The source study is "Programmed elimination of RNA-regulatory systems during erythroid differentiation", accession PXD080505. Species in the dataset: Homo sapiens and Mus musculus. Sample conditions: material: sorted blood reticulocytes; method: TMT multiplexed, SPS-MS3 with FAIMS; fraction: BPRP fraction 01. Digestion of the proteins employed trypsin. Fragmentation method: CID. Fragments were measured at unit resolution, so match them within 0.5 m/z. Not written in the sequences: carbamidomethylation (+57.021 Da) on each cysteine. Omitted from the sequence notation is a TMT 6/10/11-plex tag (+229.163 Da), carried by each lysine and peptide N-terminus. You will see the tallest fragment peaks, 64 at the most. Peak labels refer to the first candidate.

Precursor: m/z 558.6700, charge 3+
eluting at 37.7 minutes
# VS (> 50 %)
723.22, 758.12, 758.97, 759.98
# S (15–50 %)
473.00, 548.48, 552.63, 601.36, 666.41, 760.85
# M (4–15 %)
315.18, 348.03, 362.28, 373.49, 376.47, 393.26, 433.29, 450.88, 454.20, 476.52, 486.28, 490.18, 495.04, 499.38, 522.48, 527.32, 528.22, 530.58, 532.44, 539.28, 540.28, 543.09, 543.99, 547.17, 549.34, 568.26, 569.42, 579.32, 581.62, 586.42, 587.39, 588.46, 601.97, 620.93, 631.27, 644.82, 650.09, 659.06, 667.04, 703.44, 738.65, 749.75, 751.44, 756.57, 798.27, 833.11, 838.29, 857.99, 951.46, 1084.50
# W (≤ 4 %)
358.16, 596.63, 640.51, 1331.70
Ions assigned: -
What it could be: no reliable match